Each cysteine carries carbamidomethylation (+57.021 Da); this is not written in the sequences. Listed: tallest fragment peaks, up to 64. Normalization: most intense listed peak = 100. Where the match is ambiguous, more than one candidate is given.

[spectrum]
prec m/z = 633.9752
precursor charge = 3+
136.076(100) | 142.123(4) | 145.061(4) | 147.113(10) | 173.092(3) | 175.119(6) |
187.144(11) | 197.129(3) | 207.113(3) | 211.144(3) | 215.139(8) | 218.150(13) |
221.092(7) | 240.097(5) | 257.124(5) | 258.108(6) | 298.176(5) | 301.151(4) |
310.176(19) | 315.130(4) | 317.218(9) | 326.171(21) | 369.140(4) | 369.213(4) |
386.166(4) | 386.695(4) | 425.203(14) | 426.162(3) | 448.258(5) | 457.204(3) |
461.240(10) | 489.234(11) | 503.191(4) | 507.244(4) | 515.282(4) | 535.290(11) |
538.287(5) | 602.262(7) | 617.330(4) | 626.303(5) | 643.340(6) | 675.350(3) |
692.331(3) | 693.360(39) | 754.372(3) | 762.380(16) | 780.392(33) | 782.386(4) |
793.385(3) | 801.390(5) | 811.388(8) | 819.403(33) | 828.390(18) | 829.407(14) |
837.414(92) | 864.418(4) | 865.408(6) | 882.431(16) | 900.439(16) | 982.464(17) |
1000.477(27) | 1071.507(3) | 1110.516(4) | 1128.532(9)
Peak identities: 136.076 (imm Y); 145.061 (internal GS); 147.113 (y1+); 173.092 (internal TA); 187.144 (a2+); 197.129 (b2-H2O+); 215.139 (b2+); 218.150 (y2+); 221.092 (internal YG); 240.097 (internal QE-H2O); 257.124 (internal QQ); 258.108 (internal QE); 298.176 (b3-H2O+); 301.151 (internal TAQ); 315.130 (internal QEG); 317.218 (y3+); 369.213 (b4-H2O+); 386.166 (internal QQE); 448.258 (y4+); 457.204 (internal AQQE); 515.282 (b5+); 535.290 (y5+); 643.340 (b6+); 675.350 (y7-H2O+); 693.360 (y7+); 754.372 (b7-H2O+); 762.380 (y8-H2O+); 780.392 (y8+); 811.388 (b8-H2O+); 819.403 (y9-H2O+); 829.407 (b8+); 837.414 (y9+); 882.431 (b9-H2O+); 900.439 (b9+); 982.464 (y10-H2O+); 1000.477 (y10+); 1071.507 (y11+); 1110.516 (y12-H2O+); 1128.532 (y12+)
Candidate sequences: {"LTTAQQEGAYGSGTSMVAK": "99%"}
Mods: none
Elemental formula: C79H130N22O30S
Explained intensity: 76%
Cleavages seen: 14 of 18
Measured neutral mass: 1898.904 Da
Order not fixed by the main ion series: L1-T2, T3-Q5, G13-T14

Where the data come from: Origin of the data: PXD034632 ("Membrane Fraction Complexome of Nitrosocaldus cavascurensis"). The biological material was derived from Candidatus Nitrosocaldus cavascurensis. Sample details: material: cell membrane fraction; medium: freshwater medium with 1 mM ammonium chloride and 1 mM pyruvate; setting: bioreactor batch culture at 68 °C, pH 7.0; extract: n-dodecyl-beta-D-maltoside solubilized membrane proteins, blue-native PAGE gel bands. Protease used: trypsin. Run on Q Exactive HF. Charge deconvolution was applied to those fragments whose charge was readable.